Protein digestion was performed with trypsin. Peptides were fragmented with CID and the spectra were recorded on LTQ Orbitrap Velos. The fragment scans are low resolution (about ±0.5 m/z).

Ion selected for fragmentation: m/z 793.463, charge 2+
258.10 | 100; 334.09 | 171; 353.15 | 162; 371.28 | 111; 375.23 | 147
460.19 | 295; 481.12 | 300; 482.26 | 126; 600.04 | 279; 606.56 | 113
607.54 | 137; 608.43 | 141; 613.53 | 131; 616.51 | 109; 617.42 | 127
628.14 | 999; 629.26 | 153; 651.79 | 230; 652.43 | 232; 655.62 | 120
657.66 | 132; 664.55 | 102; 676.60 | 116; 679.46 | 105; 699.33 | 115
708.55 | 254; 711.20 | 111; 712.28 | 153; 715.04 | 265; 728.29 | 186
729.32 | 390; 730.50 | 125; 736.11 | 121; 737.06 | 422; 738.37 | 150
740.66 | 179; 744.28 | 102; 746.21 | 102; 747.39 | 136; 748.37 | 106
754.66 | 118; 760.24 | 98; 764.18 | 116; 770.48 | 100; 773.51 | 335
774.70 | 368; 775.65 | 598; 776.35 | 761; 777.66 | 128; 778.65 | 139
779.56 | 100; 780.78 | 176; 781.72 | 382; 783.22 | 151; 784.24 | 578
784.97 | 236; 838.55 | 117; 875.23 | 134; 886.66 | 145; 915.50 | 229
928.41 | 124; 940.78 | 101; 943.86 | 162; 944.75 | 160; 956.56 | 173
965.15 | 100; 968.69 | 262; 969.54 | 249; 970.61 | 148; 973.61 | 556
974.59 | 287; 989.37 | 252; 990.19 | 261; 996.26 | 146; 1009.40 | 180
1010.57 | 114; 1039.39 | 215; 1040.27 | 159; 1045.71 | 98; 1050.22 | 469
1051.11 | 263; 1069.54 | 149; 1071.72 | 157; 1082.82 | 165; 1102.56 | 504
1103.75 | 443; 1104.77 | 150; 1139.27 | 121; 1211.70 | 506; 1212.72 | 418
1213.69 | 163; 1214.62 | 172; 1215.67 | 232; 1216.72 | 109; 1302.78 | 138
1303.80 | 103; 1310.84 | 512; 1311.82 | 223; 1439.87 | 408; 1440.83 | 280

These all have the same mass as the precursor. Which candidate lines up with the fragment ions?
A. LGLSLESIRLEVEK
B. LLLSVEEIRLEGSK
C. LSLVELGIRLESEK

(A)
b and y ions that find a matching peak: 21 for A, 5 for B and 5 for C.

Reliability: 99%
Peak identities: b4 = 371.28 | y3 = 375.23 | y10(2+) = 608.43 | b6 = 613.53 | y5 = 617.42 | y12(2+) = 708.55 | y13(2+) = 737.06 | y6 = 773.51 | prec-H2O(2+) = 784.24 | y7 = 886.66 | y8-NH3 = 956.56 | y8 = 973.61 | y8 M+1 = 974.59 | b10 = 1082.82 | y9 = 1102.56 | y9 M+1 = 1103.75 | b11 = 1211.70 | b11 M+1 = 1212.72 | y10 = 1215.67 | y10 M+1 = 1216.72 | y11 = 1302.78 | y11 M+1 = 1303.80 | b12 = 1310.84 | b12 M+1 = 1311.82 | b13 = 1439.87 | b13 M+1 = 1440.83